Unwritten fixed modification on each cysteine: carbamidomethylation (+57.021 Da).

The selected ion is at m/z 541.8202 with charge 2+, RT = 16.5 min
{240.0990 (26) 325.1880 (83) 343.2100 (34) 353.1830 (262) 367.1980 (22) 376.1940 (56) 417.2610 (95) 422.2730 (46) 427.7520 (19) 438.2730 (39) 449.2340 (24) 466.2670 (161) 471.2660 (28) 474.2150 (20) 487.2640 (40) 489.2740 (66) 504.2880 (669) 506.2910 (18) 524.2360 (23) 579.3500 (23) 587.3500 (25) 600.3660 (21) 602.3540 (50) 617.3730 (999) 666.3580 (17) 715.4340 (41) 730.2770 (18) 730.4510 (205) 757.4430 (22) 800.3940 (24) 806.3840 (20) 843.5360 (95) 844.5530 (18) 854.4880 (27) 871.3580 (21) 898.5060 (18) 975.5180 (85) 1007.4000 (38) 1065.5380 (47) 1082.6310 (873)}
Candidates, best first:
1. [-17.0265]-QQLLISGGRK: 0.99
Modifications: cyclisation to pyroglutamate on the N-terminus; Calculated mass: 1081.6244 Da; Explained intensity: 83%; Bonds covered: 5 of 9; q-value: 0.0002; Source protein: DmX-like protein 2 (Dmxl2, Q8BPN8); Stretches of unproven order: Q1-Q2, G7-K10
Annotated peaks:
{240.0990 (26) [b2] 325.1880 (83) [a3] 343.2100 (34) [y3-NH3] 353.1830 (262) [b3] 367.1980 (22) [n/a] 376.1940 (56) [n/a] 417.2610 (95) [y4] 422.2730 (46) [y8++] 427.7520 (19) [n/a] 438.2730 (39) [a4] 449.2340 (24) [b4-NH3] 466.2670 (161) [b4] 471.2660 (28) [n/a] 474.2150 (20) [n/a] 487.2640 (40) [y5-NH3] 489.2740 (66) [n/a] 504.2880 (669) [y5] 506.2910 (18) [n/a] 524.2360 (23) [n/a] 579.3500 (23) [b5] 587.3500 (25) [n/a] 600.3660 (21) [n/a] 602.3540 (50) [n/a] 617.3730 (999) [y6] 666.3580 (17) [n/a] 715.4340 (41) [n/a] 730.2770 (18) [n/a] 730.4510 (205) [y7] 757.4430 (22) [n/a] 800.3940 (24) [n/a] 806.3840 (20) [n/a] 843.5360 (95) [y8] 844.5530 (18) [n/a] 854.4880 (27) [n/a] 871.3580 (21) [n/a] 898.5060 (18) [n/a] 975.5180 (85) [n/a] 1007.4000 (38) [n/a] 1065.5380 (47) [n/a] 1082.6310 (873) [p]}

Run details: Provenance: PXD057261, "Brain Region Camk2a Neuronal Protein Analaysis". The sample was taken from Mus musculus. Brain tissue sonicated in urea/SDS lysis buffer, lipid and nucleic acid removal, pre-clearing, enrichment of azide-labelled proteins on DBCO agarose beads, digestion, desalting; nanoElute C18 25 cm, 32 min gradient, timsTOF Pro DDA-PASEF. Sample conditions: extract: BONCAT-labelled protein enrichment (DBCO beads). Proteins were cut into peptides with trypsin. Note that the instrument was timsTOF Pro.